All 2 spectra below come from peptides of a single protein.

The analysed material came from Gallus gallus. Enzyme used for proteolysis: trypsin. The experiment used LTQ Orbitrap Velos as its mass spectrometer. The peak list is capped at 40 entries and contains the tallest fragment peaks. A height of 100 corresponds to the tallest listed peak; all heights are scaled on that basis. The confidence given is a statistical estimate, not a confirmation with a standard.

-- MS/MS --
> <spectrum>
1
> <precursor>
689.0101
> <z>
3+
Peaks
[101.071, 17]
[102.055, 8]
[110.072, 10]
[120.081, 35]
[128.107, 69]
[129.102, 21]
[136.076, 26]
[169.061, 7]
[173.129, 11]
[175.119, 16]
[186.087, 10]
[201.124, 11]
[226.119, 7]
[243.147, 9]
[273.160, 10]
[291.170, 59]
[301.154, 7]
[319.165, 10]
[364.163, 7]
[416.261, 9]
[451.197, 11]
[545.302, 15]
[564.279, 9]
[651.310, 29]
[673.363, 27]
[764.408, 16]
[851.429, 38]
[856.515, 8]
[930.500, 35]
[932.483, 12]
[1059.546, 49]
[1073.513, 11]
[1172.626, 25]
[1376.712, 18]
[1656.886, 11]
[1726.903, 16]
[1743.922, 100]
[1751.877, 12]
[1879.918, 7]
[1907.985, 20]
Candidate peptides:
- ANQDIFHQFISLSLSC(+57.02)GK (0.99)
Peak annotations: 101.071 -> imm(Q) | 110.072 -> imm(H) | 120.081 -> imm(F) | 129.102 -> y1-H2O+ | 169.061 -> b2-NH3+ | 186.087 -> b2+ | 364.163 -> y3+ | 451.197 -> y4+ | 564.279 -> y5+ | 651.310 -> y6+ | 764.408 -> y7+ | 851.429 -> y8+ | 1376.712 -> y12+ | 1751.877 -> y15+ | 1879.918 -> y16+

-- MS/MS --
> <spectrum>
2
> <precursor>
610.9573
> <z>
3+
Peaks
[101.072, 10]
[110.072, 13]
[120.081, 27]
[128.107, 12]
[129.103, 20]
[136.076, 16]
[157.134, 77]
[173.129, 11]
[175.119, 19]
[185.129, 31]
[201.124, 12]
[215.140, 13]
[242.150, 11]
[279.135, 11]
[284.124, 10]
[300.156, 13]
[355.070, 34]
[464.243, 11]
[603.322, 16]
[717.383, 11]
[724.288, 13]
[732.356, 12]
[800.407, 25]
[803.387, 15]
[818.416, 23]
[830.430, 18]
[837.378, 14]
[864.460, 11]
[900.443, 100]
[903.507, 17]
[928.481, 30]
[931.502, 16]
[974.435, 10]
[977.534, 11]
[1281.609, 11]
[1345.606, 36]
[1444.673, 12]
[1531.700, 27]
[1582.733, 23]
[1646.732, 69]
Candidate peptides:
- ALDSVLEEHLESAM(+15.99)DR (0.99)
Peak annotations: 110.072 -> imm(H) | 157.134 -> a2+ | 175.119 -> y1+ | 185.129 -> b2+ | 300.156 -> b3+ | 724.288 -> y6+ | 837.378 -> y7+ | 974.435 -> y8+ | 1281.609 -> y11-CH4SO+ | 1345.606 -> y11+ | 1444.673 -> y12+ | 1531.700 -> y13+ | 1582.733 -> y14-CH4SO+ | 1646.732 -> y14+

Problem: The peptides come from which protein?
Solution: HEAT repeat-containing protein 1 (HEATR1, A0A8V0Y8Z0).